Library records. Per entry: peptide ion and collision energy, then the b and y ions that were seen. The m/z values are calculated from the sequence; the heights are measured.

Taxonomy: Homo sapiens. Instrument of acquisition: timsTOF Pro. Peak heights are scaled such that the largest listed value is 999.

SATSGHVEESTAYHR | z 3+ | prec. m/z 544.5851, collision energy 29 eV
- [475.241,999] (y3)
- [546.259,903] (y9++)
- [546.278,691] (y4)
- [614.789,536] (y10++)
- [640.305,779] (b7)
- [647.326,661] (y5)
- [686.816,727] (y12++)
- [734.358,838] (y6)
- [737.339,859] (y13++)
- [772.858,624] (y14++)
- [863.401,742] (y7)
- [985.422,521] (b10)
- [992.443,580] (y8)
- [1091.512,602] (y9)

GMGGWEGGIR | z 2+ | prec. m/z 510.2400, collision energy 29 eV
- [345.224,275] (y3)
- [402.246,382] (y4)
- [489.191,339] (b5)
- [531.289,831] (y5)
- [717.368,382] (y6)
- [774.389,253] (y7)
- [831.411,999] (y8)

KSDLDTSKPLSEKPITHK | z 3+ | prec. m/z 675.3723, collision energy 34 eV
- [216.134,999] (b2)
- [331.161,733] (b3)
- [444.245,457] (b4)
- [486.753,600] (b9++)
- [498.303,383] (y4)
- [543.295,133] (b10++)
- [559.272,425] (b5)
- [586.812,622] (b11++)
- [595.356,399] (y5)
- [639.382,781] (y11++)
- [660.320,516] (b6)
- [723.451,122] (y6)
- [747.352,484] (b7)
- [790.936,685] (y14++)
- [847.478,839] (y15++)
- [852.494,404] (y7)
- [870.973,521] (b16++)
- [875.447,457] (b8)
- [904.991,478] (y16++)
- [939.502,303] (b17++)
- [939.526,430] (y8)
- [948.507,383] (y17++)
- [1052.610,117] (y9)
- [1149.663,197] (y10)
- [1277.758,292] (y11)

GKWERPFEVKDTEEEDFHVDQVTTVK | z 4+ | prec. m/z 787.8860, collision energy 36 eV
- [246.181,170] (y2)
- [329.177,88] (b5++)
- [347.229,102] (y3)
- [372.203,205] (b3)
- [448.277,311] (y4)
- [451.238,140] (b7++)
- [501.246,113] (b4)
- [513.783,233] (y9++)
- [515.759,165] (b8++)
- [547.345,79] (y5)
- [565.293,267] (b9++)
- [587.317,916] (y10++)
- [629.341,999] (b10++)
- [644.830,146] (y11++)
- [657.347,119] (b5)
- [675.404,174] (y6)
- [686.854,281] (b11++)
- [709.352,119] (y12++)
- [737.378,281] (b12++)
- [754.399,52] (b6)
- [773.873,293] (y13++)
- [790.430,928] (y7)
- [801.899,161] (b13++)
- [838.394,200] (y14++)
- [866.420,145] (b14++)
- [888.918,201] (y15++)
- [889.499,238] (y8)
- [901.468,38] (b7)
- [930.942,71] (b15++)
- [946.431,304] (y16++)
- [988.455,395] (b16++)
- [1010.479,84] (y17++)
- [1026.558,96] (y9)
- [1030.510,363] (b8)
- [1060.013,143] (y18++)
- [1061.990,235] (b17++)
- [1124.534,52] (y19++)
- [1129.579,183] (b9)
- [1130.519,109] (b18++)
- [1173.626,56] (y10)
- [1180.053,150] (b19++)
- [1198.069,166] (y20++)
- [1237.567,105] (b20++)
- [1246.595,52] (y21++)
- [1257.674,12] (b10)
- [1288.653,53] (y11)
- [1301.596,194] (b21++)
- [1351.130,100] (b22++)
- [1372.701,109] (b11)
- [1417.696,65] (y12)